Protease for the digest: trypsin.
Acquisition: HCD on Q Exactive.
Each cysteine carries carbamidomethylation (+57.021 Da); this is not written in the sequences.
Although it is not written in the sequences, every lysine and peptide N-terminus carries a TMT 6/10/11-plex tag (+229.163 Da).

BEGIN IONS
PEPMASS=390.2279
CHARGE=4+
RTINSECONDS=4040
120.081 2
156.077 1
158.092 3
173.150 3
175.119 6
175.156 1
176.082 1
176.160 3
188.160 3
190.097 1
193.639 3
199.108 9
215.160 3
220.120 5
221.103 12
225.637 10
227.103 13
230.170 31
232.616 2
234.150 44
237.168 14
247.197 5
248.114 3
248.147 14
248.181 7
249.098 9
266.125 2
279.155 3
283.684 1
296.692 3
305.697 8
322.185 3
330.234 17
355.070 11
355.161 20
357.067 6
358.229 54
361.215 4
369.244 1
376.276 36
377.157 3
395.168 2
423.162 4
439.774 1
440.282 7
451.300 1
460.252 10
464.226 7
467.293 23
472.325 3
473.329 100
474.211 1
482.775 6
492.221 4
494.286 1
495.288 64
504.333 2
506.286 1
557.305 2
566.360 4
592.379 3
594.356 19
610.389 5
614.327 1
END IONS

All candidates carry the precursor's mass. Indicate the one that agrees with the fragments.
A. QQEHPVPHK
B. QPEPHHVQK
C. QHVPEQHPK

The answer is C. The matched b and y ions number 4 for A, 3 for B and 11 for C.

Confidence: almost certain, 99%
Matched peaks:
y2	473.329
b2	495.288
b1	358.229
y1	376.276
tag ion	230.170
a2	467.293
internal PEQ	355.161
b3	594.356
a1	330.234
y2++	237.168
b2++	248.147
internal PE	227.103
internal PE-CO	199.108
y3++	305.697
y6++	482.775
y3	610.389
y4-NH3++	361.215
a3	566.360
internal PEQH	492.221
internal EQH-H2O	377.157
y3-H2O	592.379
y6+++	322.185
internal QH	266.125
internal EQH	395.168